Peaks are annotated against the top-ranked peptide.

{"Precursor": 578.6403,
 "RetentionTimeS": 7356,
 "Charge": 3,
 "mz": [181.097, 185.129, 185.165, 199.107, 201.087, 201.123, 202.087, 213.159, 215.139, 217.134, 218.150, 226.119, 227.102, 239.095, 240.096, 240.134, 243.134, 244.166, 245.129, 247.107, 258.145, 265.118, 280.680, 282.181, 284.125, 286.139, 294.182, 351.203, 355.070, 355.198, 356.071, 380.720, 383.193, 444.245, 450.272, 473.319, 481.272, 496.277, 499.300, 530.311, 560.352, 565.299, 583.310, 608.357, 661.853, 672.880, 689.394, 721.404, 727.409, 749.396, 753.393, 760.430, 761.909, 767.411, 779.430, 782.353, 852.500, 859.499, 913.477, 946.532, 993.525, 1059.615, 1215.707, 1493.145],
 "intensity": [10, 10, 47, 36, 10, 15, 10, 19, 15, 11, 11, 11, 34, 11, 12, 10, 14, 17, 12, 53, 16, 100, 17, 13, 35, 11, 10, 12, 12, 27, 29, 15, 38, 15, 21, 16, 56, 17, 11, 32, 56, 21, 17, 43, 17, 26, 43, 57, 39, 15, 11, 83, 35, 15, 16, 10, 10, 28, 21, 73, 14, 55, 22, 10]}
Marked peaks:
199.107 → int PE-CO
201.087 → int AE
201.123 → int LS
227.102 → int PE
240.134 → int SVA-H2O
258.145 → int SVA
265.118 → a2
280.680 → y5 2+
284.125 → int PEG
286.139 → int EGV
380.720 → y7 2+
383.193 → int PEGV
473.319 → y4
481.272 → y14 3+
496.277 → int PEGVL
530.311 → y10 2+
560.352 → y5
583.310 → int PEGVLS
608.357 → y12 2+
672.880 → y13 2+
689.394 → y6
721.404 → y14 2+
760.430 → y7
859.499 → y8
946.532 → y9
1059.615 → y10
1215.707 → y12
Candidate: EYPEGVLSVAESGLKR
Certainty: secure, 99%
Modified residues: none; Molecular formula: C76H124N20O26; Calculated mass: 1732.8996 Da; Matched intensity: 60%; Cleavages seen: 10 of 15; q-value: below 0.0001; Order not shown by the fragments: E1-Y2, G5-V6, G13-R16
Likely co-fragmented peptide: IVSISNKDVTIDVGFK, charge 3, m/z 578.99; its peaks: b2 213.159, y2 294.182, y3 351.203, y4 450.272, y5 565.299, y7 779.430, y9 993.525

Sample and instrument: The sample derives from Chlorobaculum tepidum TLS. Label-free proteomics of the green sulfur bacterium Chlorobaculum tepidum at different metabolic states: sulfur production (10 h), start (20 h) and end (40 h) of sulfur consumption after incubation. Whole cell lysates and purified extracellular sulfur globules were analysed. Sample conditions: material: whole cell lysate; time: 40 hours post incubation. The sample was digested using trypsin. MS/MS fragmentation: HCD.